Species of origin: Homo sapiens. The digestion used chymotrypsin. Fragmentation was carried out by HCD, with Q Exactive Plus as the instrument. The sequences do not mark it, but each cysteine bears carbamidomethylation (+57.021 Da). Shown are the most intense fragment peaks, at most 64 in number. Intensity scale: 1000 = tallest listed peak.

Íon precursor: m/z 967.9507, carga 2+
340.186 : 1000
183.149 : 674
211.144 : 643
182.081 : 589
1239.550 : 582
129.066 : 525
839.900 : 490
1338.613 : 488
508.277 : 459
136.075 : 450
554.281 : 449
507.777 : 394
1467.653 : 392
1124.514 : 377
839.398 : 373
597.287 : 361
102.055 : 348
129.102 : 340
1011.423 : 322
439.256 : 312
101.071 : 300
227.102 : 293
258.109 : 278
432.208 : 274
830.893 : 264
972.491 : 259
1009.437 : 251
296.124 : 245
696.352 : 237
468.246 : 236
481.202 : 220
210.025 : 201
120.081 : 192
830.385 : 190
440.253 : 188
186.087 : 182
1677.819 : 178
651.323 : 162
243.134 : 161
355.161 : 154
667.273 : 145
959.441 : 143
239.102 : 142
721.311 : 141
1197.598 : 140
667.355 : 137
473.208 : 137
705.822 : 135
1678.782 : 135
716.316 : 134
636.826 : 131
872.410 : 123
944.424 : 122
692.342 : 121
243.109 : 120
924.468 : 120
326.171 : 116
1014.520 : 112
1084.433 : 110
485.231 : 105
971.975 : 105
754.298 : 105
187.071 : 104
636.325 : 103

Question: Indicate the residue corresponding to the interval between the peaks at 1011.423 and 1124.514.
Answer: The observed gap, 113.091, agrees with the residue mass of leucine or isoleucine (L/I), 113.084.

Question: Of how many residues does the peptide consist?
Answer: Residue count: 19.

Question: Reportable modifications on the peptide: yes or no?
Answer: Nope.

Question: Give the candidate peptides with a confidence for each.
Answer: GAEPLEVDLKESGEGQGGY
How sure: very strong

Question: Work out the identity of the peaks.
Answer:
ion	m/z
internal EPL	340.186
internal PL-CO	183.149
internal PL	211.144
y1	182.081
y12	1239.550
b2	129.066
b17-H2O++	839.900
y13	1338.613
immonium Y	136.075
internal PLEVD	554.281
y14	1467.653
y11	1124.514
y16++	839.398
b6	597.287
immonium E	102.055
y10	1011.423
internal PLEV	439.256
a2	101.071
internal EP	227.102
b3	258.109
y16-NH3++	830.893
y3	296.124
b7	696.352
b5	468.246
y5	481.202
y16-H2O++	830.385
a5	440.253
internal GQ	186.087
y16	1677.819
internal LE	243.134
b4	355.161
y7	667.273
prec-NH3++	959.441
y2	239.102
b17-H2O	1678.782
internal GQG	243.109
b9	924.468
y8	754.298
internal GE	187.071

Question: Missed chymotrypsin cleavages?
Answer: Cleavage was missed after L5 and L9, for a total of 2.

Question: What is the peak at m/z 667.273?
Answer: m/z: 667.273 | Ion: y7 | Description: the last 7 residues (GEGQGGY), charge 1+